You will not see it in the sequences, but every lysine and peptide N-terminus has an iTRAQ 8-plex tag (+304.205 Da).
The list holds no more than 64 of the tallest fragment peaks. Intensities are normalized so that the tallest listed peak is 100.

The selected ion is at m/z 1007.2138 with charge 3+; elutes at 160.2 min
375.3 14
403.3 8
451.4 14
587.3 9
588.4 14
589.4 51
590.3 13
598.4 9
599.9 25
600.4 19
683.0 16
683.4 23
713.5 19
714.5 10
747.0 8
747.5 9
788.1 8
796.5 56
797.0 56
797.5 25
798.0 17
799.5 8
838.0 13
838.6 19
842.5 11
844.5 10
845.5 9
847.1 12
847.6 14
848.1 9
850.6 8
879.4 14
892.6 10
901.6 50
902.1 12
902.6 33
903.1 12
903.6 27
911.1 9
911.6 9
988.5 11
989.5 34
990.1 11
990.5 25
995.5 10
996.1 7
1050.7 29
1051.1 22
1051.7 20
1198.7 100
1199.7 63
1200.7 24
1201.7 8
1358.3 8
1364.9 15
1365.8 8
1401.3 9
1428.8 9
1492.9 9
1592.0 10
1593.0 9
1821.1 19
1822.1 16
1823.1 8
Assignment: LLDFGSLSNLQVTQPTVGMN[Deamidated]FK picked at isotope +1 - 70%; LLDFGSLSNLQVTQ[Deamidated]PTVGMN[Deamidated]FK - 15%; another sequence or form - 15%
Neutral mass: 3018.620 Da (M+1 peak)
Explained peaks (top candidate): 451.4 y1; 598.4 y2; 599.9 y8^2+; 683.0 b10^2+; 713.5 y3; 714.5 y3 isotope; 747.0 b11^2+; 796.5 b12^2+; 838.0 b13-H2O^2+; 844.5 y4; 847.1 b13^2+; 850.6 b5; 901.6 y5; 902.1 b14-H2O^2+; 911.1 b14^2+; 1050.7 b7; 1198.7 y8; 1199.7 y8 isotope; 1364.9 b10; 1365.8 b10 isotope; 1492.9 b11; 1592.0 b12; 1593.0 b12 isotope; 1821.1 b14; 1822.1 b14 isotope

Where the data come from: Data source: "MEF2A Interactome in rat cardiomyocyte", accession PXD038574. Species: Rattus norvegicus. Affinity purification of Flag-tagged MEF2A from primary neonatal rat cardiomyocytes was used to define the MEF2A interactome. The sample: strain: Sprague Dawley; material: primary neonatal cardiomyocytes; treatment: anti-Flag immunoprecipitation; medium: DMEM/F12 with 10% fetal bovine serum; mixed conditions: 3 Flag-MEF2A transfected and 3 non-transfected control IPs. Cleaved with trypsin. Instrument used: Orbitrap Fusion. Fragmentation used: CID. The fragment scans are low resolution (about ±0.5 m/z).